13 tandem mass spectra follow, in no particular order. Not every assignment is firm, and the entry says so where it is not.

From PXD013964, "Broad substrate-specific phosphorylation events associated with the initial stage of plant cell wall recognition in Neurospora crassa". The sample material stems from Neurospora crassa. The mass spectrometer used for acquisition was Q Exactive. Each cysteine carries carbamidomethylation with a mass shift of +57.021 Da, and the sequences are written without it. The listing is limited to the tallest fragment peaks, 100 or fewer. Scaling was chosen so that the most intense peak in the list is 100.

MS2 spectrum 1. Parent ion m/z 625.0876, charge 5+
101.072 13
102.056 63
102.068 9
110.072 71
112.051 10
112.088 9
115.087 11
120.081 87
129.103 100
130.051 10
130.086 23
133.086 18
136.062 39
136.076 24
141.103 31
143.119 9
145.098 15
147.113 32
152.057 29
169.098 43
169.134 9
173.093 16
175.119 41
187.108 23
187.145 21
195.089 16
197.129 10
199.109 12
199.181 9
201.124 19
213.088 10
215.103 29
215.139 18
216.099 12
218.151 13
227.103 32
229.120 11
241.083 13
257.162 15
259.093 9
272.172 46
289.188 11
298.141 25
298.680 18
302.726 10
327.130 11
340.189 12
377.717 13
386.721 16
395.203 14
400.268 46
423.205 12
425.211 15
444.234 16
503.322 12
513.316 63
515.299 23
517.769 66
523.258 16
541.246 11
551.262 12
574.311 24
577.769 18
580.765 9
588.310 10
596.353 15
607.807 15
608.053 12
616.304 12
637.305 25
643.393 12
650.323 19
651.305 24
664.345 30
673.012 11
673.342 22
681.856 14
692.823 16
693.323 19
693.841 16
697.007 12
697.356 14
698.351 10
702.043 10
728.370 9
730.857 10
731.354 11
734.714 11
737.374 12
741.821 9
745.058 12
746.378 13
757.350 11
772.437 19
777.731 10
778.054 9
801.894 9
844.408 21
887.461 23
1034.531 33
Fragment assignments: none made
Possible sequences: no confident match

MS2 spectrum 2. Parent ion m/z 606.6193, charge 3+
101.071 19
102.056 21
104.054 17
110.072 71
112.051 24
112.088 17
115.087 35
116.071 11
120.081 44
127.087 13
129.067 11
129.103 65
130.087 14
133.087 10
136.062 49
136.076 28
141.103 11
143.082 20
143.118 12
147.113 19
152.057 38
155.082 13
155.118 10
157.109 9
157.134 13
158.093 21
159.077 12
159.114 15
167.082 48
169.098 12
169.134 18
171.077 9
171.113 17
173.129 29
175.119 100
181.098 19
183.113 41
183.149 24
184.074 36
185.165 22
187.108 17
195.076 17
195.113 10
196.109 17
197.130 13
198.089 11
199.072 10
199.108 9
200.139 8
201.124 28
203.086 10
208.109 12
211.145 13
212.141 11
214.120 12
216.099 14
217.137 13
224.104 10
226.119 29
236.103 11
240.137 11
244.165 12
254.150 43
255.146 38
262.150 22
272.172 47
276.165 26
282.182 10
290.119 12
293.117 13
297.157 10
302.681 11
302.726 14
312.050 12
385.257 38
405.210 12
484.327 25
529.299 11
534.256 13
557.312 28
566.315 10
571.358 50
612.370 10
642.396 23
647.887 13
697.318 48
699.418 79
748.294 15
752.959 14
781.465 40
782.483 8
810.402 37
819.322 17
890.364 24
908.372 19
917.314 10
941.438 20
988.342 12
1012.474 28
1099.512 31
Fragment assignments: {"y1 +R": 175.12, "y2 +P": 272.17, "y3 +I": 385.26, "y4 +V": 484.33, "y5 +S": 571.36, "y6 +A": 642.40, "y7 +G": 699.42, "y1-H2O": 157.11, "y1-NH3": 158.09, "y2-NH3": 255.15, "b2-H3PO4": 199.07, "b8-H2O": 917.31, "b9-H3PO4": 908.37, "b9-H2O": 988.34, "a1": 102.06, "GAS-H2O internal": 198.09, "GAS internal": 216.10, "imm(H)": 110.07, "imm(R-NH3)": 112.09}
Possible sequences: {"ES(ph)EVSHDAALGASVIPR": "weak", "ESEVS(ph)HDAALGASVIPR": "weak"}
The site of the modification is ambiguous.

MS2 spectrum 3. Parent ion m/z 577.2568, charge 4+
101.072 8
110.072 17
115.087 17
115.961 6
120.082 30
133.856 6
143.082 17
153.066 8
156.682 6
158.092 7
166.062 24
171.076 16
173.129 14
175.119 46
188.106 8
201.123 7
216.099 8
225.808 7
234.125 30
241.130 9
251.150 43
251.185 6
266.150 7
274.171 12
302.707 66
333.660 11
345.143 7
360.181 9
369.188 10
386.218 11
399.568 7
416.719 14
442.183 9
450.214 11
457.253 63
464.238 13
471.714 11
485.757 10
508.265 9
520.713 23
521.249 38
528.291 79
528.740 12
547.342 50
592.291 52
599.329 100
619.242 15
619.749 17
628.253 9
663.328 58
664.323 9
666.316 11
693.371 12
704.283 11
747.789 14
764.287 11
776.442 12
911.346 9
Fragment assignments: {"y1 +R": 175.12, "y3 +QM(ox)": 450.21, "y4 +A": 521.25, "y5 +A": 592.29, "y6 +A": 663.33, "b6": 764.29, "b7 +F": 911.35, "b8++ +E": 520.71, "b10++ +NT": 628.25, "y1-NH3": 158.09, "y2-NH3++": 153.07, "y3-CH4SO": 386.22, "y4-CH4SO": 457.25, "y5-CH4SO": 528.29, "y6-CH4SO": 599.33, "b2-NH3": 241.13, "b4-H3PO4": 464.24, "b6-H3PO4": 666.32, "b6-H3PO4++": 333.66, "b8-H3PO4++": 471.71, "b9-H3PO4++": 528.74, "b10-H2O++": 619.24, "b10-NH3++": 619.75, "ENT internal": 345.14, "imm(Q)": 101.07, "imm(H)": 110.07, "imm(F)": 120.08, "y6 M+1": 664.32}
Possible sequences: {"TRS(ph)HMAFENTSTSIAAAQM(ox)R": "moderate", "T(ph)RSHMAFENTSTSIAAAQM(ox)R": "very weak"}
The site of the modification is ambiguous.

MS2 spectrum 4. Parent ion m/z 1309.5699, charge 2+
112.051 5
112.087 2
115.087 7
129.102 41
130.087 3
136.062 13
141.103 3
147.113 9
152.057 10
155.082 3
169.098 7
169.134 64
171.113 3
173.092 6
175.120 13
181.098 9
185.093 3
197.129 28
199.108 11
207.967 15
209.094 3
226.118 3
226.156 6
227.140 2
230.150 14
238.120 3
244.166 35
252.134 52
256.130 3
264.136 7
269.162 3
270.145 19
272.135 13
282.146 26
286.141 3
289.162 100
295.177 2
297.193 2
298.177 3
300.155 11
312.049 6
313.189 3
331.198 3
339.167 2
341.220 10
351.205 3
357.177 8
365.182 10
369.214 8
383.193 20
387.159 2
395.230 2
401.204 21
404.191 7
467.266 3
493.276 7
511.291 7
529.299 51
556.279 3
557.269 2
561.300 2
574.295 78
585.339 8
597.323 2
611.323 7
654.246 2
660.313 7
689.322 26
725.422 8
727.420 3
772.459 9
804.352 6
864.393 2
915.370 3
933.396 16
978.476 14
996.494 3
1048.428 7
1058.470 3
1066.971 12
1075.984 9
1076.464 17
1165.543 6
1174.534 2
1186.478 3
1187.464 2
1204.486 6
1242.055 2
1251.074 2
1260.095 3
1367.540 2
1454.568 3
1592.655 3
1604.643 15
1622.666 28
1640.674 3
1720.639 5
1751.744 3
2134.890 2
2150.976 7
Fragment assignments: none made
Possible sequences: no peptide assigned

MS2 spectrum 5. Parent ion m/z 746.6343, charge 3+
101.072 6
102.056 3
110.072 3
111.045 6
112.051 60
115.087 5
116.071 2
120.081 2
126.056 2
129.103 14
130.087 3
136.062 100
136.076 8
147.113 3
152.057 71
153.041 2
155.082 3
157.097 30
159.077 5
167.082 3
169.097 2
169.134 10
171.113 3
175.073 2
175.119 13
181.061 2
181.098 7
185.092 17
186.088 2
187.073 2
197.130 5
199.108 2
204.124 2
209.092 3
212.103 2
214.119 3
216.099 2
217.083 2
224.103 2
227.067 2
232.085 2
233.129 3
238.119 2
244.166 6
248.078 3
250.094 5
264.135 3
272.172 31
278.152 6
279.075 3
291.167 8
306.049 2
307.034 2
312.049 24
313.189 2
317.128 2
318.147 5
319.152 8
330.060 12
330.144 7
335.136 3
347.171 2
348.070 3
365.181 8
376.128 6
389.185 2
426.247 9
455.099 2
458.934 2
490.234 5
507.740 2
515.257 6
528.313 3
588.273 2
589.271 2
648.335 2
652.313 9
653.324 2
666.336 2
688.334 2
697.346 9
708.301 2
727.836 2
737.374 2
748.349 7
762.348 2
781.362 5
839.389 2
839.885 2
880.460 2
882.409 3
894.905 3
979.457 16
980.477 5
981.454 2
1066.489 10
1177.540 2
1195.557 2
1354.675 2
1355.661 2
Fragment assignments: {"y1 +R": 175.12, "y2 +P": 272.17, "y4 +NE": 515.26, "y5 +H": 652.31, "y6 +E": 781.36, "y7 +T": 882.41, "y8 +P": 979.46, "y8++": 490.23, "y9 +S": 1066.49, "y12++ +PYQ": 727.84, "b2 +SP": 185.09, "y5-NH3++": 318.15, "y10-NH3++": 589.27, "y13-H3PO4++": 762.35, "y15-H3PO4++": 839.39, "b2-H2O": 167.08, "b3-H2O": 264.14, "b4-H3PO4": 365.18, "a2": 157.10, "PPT(ph) internal": 376.13, "PYQ internal": 389.19, "PTEHNE internal": 708.30, "imm(Q)": 101.07, "imm(E)": 102.06, "imm(H)": 110.07, "imm(Y)": 136.08, "y5 M+1": 653.32, "y15-H3PO4++ M+1": 839.89, "y8 M+1": 980.48}
Possible sequences: {"SPPT(ph)PGS(ph)PYQSPTEHNEPR": "moderate", "S(ph)PPTPGS(ph)PYQSPTEHNEPR": "very weak"}
The site of the modification is ambiguous.

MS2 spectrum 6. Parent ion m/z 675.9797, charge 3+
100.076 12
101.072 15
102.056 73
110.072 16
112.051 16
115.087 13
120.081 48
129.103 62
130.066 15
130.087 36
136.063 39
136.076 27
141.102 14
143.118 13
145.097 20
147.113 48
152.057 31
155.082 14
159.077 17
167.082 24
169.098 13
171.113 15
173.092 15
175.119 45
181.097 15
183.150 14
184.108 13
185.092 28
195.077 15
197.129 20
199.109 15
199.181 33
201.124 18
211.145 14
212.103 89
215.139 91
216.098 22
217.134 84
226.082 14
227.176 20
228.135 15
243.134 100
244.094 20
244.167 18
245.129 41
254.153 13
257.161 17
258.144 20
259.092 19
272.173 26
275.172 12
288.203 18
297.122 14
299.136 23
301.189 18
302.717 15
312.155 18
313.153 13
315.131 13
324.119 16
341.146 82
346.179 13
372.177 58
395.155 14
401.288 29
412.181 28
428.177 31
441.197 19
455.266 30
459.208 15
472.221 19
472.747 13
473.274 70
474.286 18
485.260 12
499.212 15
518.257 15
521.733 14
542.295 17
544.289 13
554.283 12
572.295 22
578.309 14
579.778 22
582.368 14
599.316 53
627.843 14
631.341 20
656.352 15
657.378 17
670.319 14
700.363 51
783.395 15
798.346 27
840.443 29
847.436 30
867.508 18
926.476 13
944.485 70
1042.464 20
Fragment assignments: none made
Possible sequences: not identified

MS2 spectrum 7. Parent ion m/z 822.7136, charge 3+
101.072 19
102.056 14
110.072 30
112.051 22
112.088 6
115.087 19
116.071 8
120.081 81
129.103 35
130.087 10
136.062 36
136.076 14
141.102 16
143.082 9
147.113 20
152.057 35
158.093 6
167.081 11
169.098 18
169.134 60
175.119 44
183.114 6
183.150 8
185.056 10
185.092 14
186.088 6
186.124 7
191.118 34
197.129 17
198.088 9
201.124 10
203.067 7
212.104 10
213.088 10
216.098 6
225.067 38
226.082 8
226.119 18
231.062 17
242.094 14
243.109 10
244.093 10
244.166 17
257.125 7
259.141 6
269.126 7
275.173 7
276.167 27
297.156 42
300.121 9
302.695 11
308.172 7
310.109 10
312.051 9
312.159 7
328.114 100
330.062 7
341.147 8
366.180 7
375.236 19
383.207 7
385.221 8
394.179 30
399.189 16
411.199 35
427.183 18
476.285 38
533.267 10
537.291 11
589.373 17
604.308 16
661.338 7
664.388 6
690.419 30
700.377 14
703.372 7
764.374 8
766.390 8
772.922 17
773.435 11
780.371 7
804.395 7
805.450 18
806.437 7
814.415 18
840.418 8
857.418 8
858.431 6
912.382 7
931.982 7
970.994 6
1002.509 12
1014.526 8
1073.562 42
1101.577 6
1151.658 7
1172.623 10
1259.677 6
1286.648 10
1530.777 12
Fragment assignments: none made
Possible sequences: unknown

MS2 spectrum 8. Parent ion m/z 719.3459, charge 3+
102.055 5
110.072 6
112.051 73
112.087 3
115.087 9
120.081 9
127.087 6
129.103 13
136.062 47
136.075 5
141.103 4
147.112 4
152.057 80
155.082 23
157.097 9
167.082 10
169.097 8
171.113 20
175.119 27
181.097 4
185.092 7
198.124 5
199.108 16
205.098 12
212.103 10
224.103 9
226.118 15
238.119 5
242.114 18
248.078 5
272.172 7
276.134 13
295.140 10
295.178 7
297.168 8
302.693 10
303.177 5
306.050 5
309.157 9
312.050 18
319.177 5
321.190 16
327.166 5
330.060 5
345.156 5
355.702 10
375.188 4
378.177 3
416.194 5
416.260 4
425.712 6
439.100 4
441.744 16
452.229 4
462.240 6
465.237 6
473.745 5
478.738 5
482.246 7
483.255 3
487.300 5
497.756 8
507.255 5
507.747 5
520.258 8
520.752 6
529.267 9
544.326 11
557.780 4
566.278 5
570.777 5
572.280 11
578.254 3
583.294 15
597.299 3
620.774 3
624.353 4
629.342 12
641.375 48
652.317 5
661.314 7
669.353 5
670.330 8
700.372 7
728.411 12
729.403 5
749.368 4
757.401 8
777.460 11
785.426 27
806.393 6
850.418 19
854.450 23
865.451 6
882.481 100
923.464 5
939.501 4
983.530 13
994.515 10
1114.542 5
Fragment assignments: {"y1 +R": 175.12, "y2 +Q": 303.18, "y3 +L": 416.26, "y4 +A": 487.30, "y5 +G": 544.33, "y6 +P": 641.38, "y6++": 321.19, "y7 +S": 728.41, "y8 +G": 785.43, "y9 +P": 882.48, "y9++": 441.74, "y10 +T": 983.53, "b2 +TP": 199.11, "b5 +NNR": 583.29, "y6-NH3": 624.35, "y7-H2O++": 355.70, "b2-H2O": 181.10, "b3-H2O": 295.14, "b8-H3PO4": 850.42, "b8-H3PO4++": 425.71, "b10-H2O++": 578.25, "a2": 171.11, "PGS-H2O internal": 224.10, "PGA internal": 226.12, "PGS internal": 242.11, "PQT-H2O internal": 309.16, "PQT internal": 327.17, "PNNR internal": 482.25, "imm(R-NH3)": 112.09, "PNNR internal M+1": 483.26, "y7 M+1": 729.40}
Possible sequences: {"TPNNRPTS(ph)PQTPGSPGALQR": "moderate", "TPNNRPT(ph)SPQTPGSPGALQR": "very weak"}
The site of the modification is ambiguous.

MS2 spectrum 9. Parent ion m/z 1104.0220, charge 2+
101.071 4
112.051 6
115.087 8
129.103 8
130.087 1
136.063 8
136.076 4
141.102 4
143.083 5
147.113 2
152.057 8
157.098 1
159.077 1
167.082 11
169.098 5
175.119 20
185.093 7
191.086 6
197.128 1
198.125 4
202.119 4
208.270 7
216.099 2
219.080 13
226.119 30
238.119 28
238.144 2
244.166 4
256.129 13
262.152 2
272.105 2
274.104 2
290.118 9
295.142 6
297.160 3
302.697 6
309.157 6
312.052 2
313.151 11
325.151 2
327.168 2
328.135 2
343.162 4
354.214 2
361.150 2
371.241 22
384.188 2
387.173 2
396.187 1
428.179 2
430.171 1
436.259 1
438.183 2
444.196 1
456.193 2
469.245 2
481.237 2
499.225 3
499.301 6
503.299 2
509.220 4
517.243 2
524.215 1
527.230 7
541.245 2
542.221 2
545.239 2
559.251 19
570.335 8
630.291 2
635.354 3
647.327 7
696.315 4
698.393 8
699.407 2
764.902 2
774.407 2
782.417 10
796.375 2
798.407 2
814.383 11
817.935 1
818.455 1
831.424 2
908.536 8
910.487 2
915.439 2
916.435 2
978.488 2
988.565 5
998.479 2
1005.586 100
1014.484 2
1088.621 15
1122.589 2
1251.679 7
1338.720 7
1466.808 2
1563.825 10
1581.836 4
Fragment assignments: none made
Possible sequences: no peptide assigned

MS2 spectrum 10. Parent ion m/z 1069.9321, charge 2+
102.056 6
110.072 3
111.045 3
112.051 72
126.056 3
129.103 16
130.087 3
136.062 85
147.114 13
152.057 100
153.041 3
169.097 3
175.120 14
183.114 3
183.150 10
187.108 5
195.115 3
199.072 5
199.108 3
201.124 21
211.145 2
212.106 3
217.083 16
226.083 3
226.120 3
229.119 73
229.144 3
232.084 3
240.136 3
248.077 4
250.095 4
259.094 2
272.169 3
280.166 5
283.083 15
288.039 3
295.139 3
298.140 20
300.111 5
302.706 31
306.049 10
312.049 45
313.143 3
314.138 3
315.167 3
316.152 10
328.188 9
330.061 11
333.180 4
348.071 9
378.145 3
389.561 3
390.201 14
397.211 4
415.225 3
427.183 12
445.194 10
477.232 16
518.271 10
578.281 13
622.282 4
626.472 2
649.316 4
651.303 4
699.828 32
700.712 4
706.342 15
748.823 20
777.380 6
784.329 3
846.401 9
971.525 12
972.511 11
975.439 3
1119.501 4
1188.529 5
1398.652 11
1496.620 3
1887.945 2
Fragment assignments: none made
Possible sequences: unidentified

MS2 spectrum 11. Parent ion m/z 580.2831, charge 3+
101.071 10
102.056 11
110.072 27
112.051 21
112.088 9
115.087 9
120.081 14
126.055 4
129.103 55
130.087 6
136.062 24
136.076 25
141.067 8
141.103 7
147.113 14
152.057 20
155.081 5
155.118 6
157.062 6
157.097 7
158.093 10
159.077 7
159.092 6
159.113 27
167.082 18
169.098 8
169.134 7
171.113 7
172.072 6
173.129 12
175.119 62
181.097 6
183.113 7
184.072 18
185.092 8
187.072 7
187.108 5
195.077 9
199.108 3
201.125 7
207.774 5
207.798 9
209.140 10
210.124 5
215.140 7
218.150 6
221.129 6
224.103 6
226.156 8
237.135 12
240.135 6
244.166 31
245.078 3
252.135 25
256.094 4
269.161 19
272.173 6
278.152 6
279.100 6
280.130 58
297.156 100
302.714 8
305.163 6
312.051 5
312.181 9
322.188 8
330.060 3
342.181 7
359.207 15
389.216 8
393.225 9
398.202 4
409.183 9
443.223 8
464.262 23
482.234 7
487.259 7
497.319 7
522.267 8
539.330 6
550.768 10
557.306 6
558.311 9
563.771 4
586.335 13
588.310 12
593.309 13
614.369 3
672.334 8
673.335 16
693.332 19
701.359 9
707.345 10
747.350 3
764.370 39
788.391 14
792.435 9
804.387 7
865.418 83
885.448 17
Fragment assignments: {"y1 +R": 175.12, "y3 +PS": 359.21, "y5 +NL": 586.34, "y6 +D": 701.36, "y7 +S": 788.39, "y8 +P": 885.45, "y8++": 443.22, "b2 +GV": 157.10, "b5++ +KST": 237.14, "y1-NH3": 158.09, "y3-NH3": 342.18, "y15-H3PO4++": 792.44, "b6-NH3": 557.31, "a2": 129.10, "imm(R-NH3)": 112.09}
Possible sequences: {"GVKSTTS(ph)IPSDNLPSR": "weak", "GVKS(ph)TTSIPSDNLPSR": "very weak", "GVKSTT(ph)SIPSDNLPSR": "very weak", "GVKST(ph)TSIPSDNLPSR": "very weak"}
The site of the modification is ambiguous.

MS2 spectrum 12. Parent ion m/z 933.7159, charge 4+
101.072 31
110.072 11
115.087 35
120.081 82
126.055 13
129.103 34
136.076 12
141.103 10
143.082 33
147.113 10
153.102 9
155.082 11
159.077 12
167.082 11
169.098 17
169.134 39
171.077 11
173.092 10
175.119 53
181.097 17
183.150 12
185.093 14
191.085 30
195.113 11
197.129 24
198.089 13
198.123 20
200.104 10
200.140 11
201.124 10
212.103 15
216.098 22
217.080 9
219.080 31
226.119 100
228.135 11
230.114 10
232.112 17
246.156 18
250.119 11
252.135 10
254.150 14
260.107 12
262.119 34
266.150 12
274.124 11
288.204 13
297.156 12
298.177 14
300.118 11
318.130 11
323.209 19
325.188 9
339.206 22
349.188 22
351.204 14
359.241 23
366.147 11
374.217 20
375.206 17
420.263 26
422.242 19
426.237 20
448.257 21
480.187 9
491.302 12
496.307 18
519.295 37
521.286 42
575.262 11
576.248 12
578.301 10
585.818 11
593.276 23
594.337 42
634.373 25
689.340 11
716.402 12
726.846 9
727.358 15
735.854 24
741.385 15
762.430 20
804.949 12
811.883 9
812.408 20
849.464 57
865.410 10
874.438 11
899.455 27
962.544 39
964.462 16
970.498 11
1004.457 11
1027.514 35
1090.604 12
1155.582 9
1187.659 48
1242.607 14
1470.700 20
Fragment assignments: none made
Possible sequences: none found

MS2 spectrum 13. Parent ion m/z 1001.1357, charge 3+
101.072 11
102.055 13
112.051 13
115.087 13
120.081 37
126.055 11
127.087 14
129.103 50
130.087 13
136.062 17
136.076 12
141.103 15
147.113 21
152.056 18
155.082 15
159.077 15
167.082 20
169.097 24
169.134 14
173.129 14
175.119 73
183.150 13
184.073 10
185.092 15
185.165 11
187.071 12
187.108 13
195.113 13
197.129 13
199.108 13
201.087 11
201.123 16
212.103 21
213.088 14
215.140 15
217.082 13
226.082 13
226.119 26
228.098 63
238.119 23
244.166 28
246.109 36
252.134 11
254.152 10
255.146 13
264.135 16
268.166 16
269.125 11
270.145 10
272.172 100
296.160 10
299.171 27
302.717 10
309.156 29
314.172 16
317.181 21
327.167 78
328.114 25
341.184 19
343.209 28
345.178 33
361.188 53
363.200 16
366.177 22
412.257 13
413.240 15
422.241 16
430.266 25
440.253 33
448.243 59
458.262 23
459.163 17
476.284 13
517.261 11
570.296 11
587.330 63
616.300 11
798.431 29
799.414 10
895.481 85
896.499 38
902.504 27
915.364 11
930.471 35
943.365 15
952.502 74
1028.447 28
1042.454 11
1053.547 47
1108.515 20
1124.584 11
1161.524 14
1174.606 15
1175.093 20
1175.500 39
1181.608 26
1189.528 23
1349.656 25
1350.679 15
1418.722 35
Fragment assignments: {"y1 +R": 175.12, "y2 +P": 272.17, "y3 +A": 343.21, "y5 +PF": 587.33, "y7 +PN": 798.43, "y8 +P": 895.48, "y8++": 448.24, "y9 +G": 952.50, "y10 +T": 1053.55, "y11 +A": 1124.58, "y12 +G": 1181.61, "b2 +TG": 159.08, "b3 +S": 246.11, "b4 +V": 345.18, "b5 +L": 458.26, "y2-NH3": 255.15, "y15-H3PO4": 1418.72, "b3-H2O": 228.10, "b4-H2O": 327.17, "b5-H2O": 440.25, "a4": 317.18, "a5": 430.27, "GP-CO internal": 127.09, "AP-CO internal": 141.10, "GP internal": 155.08, "PS-H2O internal": 167.08, "AP internal": 169.10, "PS internal": 185.09, "SV internal": 187.11, "PP internal": 195.11, "PN internal": 212.10, "GPP internal": 252.13, "PPN internal": 309.16, "GPPN internal": 366.18, "PPPS(ph) internal": 459.16, "PSASNL internal": 570.30, "imm(F)": 120.08, "y8 M+1": 896.50}
Possible sequences: {"TGSVLPPPS(ph)PSASNLPS(ph)AGATGPPNPFAPR": "weak", "TGSVLPPPSPS(ph)ASNLPS(ph)AGATGPPNPFAPR": "very weak", "TGSVLPPPSPSAS(ph)NLPS(ph)AGATGPPNPFAPR": "very weak"}
The site of the modification is ambiguous.